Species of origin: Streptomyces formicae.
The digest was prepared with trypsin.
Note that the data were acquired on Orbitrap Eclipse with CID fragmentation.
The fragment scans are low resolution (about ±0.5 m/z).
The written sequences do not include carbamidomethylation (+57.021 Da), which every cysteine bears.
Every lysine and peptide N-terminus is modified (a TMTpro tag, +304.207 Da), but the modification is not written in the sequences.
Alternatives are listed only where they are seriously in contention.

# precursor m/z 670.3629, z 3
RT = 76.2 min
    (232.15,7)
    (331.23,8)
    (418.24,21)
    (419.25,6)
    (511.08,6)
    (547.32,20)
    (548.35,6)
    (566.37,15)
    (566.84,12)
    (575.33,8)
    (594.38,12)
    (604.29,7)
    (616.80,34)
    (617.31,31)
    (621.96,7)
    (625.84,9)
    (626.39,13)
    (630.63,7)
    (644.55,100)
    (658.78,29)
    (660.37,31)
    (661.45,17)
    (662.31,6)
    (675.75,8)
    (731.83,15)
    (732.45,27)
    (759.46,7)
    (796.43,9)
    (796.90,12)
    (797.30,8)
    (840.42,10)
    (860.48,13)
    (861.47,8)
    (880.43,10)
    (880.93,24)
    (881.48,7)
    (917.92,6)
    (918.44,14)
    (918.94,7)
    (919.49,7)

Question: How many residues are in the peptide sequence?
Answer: A total of 16 residues.

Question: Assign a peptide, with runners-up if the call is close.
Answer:
  TTSPLDTETVIESVGR (prob. 0.99)

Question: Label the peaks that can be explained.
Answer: y2 at 232.15, y3 at 331.23, y4 at 418.24, y4 iso1 at 419.25, y5 at 547.32, y5 iso1 at 548.35, a3 or b8-H2O²⁺ at 566.37, b8²⁺ at 575.33, b3 at 594.38, b9-H2O²⁺ at 616.80, b9²⁺ at 625.84, y6 at 660.37, y6 iso1 at 661.45, b10²⁺ at 675.75, b11²⁺ at 731.83, y7 at 759.46, b12²⁺ at 796.90, b13²⁺ at 840.42, y8 at 860.48, y8 iso1 at 861.47, b14-H2O²⁺ at 880.43, b15²⁺ at 918.44

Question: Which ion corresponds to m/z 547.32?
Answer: m/z 547.32 represents y5, namely the last 5 residues (ESVGR), charge 1+.

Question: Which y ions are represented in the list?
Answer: y2, y3, y4, y5, y6, y7 and y8.

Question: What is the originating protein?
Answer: Acetoin dehydrogenase E1 component beta-subunit (KY5_1918c, A0A291Q603), residues 247 to 262.